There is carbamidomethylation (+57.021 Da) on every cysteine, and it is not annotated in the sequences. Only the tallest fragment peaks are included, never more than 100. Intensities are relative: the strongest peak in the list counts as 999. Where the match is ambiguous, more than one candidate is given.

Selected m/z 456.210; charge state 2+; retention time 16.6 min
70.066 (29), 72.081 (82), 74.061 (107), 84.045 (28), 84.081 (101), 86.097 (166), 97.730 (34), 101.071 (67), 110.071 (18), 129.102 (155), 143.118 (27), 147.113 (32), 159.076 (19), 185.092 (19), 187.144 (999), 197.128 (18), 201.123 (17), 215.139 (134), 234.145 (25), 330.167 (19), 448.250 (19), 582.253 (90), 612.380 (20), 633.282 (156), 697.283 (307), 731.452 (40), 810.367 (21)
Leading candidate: TLDSM[+15.9949]NSK (confidence 99%)
Molecular formula: C35H62N10O16S; Matched intensity: 85%; Bonds covered: 5 of 7; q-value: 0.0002; Organism: Homo sapiens; Neutral mass: 910.405 Da
Peak identities:
m/z 74.06: a1
m/z 84.08: immonium K-NH3
m/z 86.10: immonium L/I
m/z 129.10: y1-H2O
m/z 147.11: y1
m/z 187.14: a2
m/z 197.13: b2-H2O
m/z 215.14: b2
m/z 234.15: y2
m/z 330.17: b3
m/z 582.25: y5
m/z 633.28: y6-CH4SO
m/z 697.28: y6
m/z 810.37: y7

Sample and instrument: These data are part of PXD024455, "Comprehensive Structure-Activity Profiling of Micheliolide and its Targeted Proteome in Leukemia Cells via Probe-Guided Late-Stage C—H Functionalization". The sample analysed here came from Homo sapiens. Sample conditions: strain: M9-ENL1; material: cell lysate; extract: neutravidin pull-down with biotinylated micheliolide probe. The protein sample was treated with trypsin for digestion. Data were collected with HCD fragmentation on Q Exactive Plus.